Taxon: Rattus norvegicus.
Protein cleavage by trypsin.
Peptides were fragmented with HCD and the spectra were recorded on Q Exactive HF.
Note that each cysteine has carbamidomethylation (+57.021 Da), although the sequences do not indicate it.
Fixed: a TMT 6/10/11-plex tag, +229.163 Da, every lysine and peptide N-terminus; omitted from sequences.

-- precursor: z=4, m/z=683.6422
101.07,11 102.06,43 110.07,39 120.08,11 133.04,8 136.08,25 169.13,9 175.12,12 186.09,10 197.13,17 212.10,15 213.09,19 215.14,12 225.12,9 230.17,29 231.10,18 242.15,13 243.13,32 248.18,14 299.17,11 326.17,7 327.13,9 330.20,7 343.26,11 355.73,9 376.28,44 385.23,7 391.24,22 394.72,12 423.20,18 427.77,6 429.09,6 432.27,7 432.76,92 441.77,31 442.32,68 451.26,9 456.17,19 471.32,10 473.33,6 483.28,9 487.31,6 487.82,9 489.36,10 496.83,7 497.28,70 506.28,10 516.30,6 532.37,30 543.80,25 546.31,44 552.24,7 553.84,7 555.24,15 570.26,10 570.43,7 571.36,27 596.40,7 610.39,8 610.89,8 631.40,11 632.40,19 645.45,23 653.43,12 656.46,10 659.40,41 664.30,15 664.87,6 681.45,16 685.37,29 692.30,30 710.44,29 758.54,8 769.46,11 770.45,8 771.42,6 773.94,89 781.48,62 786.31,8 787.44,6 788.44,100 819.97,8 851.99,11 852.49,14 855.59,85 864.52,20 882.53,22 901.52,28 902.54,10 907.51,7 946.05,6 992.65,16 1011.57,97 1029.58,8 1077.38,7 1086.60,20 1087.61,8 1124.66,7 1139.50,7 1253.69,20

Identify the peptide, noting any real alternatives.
{"TTNIELQGVPNDEVHPLLGVK": "99%"}

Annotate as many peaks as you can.
y1 376.28
y3 532.37
y4 645.45
y5 758.54
y6 855.59
y7 992.65
y7^2 496.83
y9^2 610.89
y12^2 773.94
y12^3 516.30
y14^2 851.99
b2 432.27
b3 546.31
b4 659.40
b5 788.44
b6 901.52
b7 1029.58
b8 1086.60
y15-NH3^2 907.51
b7-H2O 1011.57
a4 631.40
int(LQG) 299.17
int(PND) 327.13
int(PNDE) 456.17
int(PNDEV) 555.24
int(PNDEVH) 692.30
Imm-Q 101.07
Imm-E 102.06
Imm-H 110.07
cleaved tag 230.17
y14^2+i 852.49